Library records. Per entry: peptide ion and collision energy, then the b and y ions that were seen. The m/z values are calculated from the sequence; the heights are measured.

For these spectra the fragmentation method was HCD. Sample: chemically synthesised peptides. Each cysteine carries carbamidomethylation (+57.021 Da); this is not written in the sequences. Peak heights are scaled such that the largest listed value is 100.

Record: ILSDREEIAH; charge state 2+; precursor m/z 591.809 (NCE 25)
156.08|70 <y1>
227.11|20 <y2>
227.18|5 <b2>
340.20|4 <y3>
377.70|3 <y6++>
429.23|2 <b4>
478.73|8 <y8++>
535.27|9 <y9++>
754.38|4 <y6>
843.42|12 <b7>
1027.54|100 <b9>
1069.53|2 <y9>

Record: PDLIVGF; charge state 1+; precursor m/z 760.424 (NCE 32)
166.09|2 <y1>
213.09|36 <b2>
223.11|2 <y2>
322.18|2 <y3>
326.17|100 <b3>
439.26|31 <b4>
538.32|5 <b5>

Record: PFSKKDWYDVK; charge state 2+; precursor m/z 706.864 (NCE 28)
147.11|44 <y1>
245.13|33 <b2>
246.18|100 <y2>
332.16|16 <b3>
361.21|15 <y3>
460.26|15 <b4>
524.27|7 <y4>
526.76|6 <b8++>
584.28|33 <b9++>
584.80|37 <y9++>
588.35|13 <b5>
633.81|37 <b10++>
658.34|42 <y10++>
703.38|18 <b6>
710.35|31 <y5>
825.38|25 <y6>
889.46|9 <b7>
953.47|30 <y7>
1052.52|10 <b8>
1081.57|14 <y8>
1167.55|67 <b9>
1168.60|68 <y9>
1266.62|18 <b10>
1315.67|9 <y10>

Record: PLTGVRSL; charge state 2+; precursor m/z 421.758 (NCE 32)
132.10|2 <y1>
211.14|13 <b2>
219.13|1 <y2>
312.19|2 <b3>
375.24|2 <y3>
474.30|2 <y4>
531.32|17 <y5>
632.37|100 <y6>
745.46|45 <y7>

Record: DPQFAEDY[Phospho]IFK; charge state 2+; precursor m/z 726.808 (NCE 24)
147.11|13 <y1>
213.09|11 <b2>
294.18|14 <y2>
341.15|32 <b3>
407.27|2 <y3>
483.20|6 <y7++>
488.21|37 <b4>
556.74|2 <y8++>
559.25|22 <b5>
620.77|24 <y9++>
650.29|7 <y4>
669.29|45 <y10++>
688.29|10 <b6>
765.32|17 <y5>
894.36|31 <y6>
965.40|100 <y7>
1046.35|5 <b8>
1112.47|71 <y8>
1159.43|8 <b9>
1240.53|4 <y9>
1306.50|5 <b10>

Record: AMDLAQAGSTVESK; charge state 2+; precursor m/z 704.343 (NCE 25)
147.11|6 <y1>
203.08|20 <b2>
234.14|22 <y2>
318.11|87 <b3>
363.19|21 <y3>
431.20|31 <b4>
453.73|3 <y9++>
462.26|8 <y4>
489.25|4 <y10++>
502.23|40 <b5>
545.79|5 <y11++>
563.30|9 <y5>
603.30|6 <y12++>
630.29|20 <b6>
650.34|12 <y6>
668.82|3 <y13++>
701.33|24 <b7>
707.36|100 <y7>
758.35|4 <b8>
778.39|92 <y8>
845.38|2 <b9>
906.45|88 <y9>
977.49|84 <y10>
1090.57|15 <y11>
1174.54|5 <b12>
1205.60|26 <y12>
1261.57|1 <b13>

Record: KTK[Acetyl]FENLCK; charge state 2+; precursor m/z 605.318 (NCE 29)
147.11|84 <y1>
230.15|6 <b2>
307.14|83 <y2>
400.26|6 <b3>
420.23|12 <y3>
490.75|6 <y7++>
532.27|5 <b8++>
534.27|23 <y4>
541.27|16 <y8++>
547.32|5 <b4>
663.31|16 <y5>
676.37|17 <b5>
790.41|30 <b6>
810.38|50 <y6>
903.49|55 <b7>
980.49|56 <y7>
1063.52|48 <b8>
1081.53|100 <y8>